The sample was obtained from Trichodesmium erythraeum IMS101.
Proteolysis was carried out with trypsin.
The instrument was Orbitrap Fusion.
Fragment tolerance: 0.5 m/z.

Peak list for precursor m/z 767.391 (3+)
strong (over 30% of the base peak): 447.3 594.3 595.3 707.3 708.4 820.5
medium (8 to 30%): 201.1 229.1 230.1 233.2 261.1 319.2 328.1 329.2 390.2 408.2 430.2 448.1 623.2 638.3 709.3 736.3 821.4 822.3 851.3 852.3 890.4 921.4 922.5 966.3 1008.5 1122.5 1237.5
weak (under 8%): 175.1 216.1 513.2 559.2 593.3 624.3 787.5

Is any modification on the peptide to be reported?
None.

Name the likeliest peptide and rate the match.
LDVPYFSQLDNSTLLFGAGSR - 99%

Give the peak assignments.
- y6, 594.3
- y5, 447.3
- y7, 707.3
- y6 iso1, 595.3
- y8, 820.5
- y7 iso1, 708.4
- b2, 229.1
- y9, 921.4
- y5 iso1, 448.1
- a2, 201.1
- y4, 390.2
- y3, 319.2
- b4-17, 408.2
- y11, 1122.5
- y12, 1237.5
- b3, 328.1
- y5-17, 430.2
- y10, 1008.5
- y1, 175.1

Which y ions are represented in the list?
y1, y3, y4, y5, y6, y7, y8, y9, y10, y11 and y12.